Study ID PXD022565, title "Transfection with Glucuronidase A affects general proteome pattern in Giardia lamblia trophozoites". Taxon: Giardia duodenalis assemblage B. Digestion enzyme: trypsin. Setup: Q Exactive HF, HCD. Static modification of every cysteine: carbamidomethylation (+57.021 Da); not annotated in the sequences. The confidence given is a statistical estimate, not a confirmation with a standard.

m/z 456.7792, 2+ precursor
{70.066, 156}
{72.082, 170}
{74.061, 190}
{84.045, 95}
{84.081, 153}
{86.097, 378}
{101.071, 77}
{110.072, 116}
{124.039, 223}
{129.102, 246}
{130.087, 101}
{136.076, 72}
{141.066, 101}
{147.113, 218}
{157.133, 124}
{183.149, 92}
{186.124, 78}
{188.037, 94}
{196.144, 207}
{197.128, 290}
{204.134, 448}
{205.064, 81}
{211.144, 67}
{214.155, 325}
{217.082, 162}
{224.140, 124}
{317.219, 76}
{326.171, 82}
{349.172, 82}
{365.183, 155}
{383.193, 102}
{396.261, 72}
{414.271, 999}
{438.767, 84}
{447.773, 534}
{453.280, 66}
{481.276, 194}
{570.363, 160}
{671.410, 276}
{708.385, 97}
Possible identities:
1. QLTGVPLGK [99%]
Calculated monoisotopic mass: 911.5440 Da | Backbone bonds with an ion: 6 of 8 | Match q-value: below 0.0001 | Precursor neutral mass: 911.544 Da
Fragment ions:
mz,ion
414.27,y4
447.77,parent-H2O 2+
204.13,y2
86.10,immonium L/I
214.16,a2
197.13,internal VP
671.41,y7
129.10,y1-H2O
147.11,y1
481.28,b5-H2O
74.06,immonium T
72.08,immonium V
570.36,y6
70.07,immonium P
84.08,immonium K-NH3
224.14,b2-H2O
383.19,b4-NH3
130.09,y1-NH3
84.05,immonium Q-NH3
183.15,internal PL-CO
326.17,b3-NH3
186.12,y2-H2O
101.07,a1
317.22,y3
396.26,y4-H2O
211.14,internal PL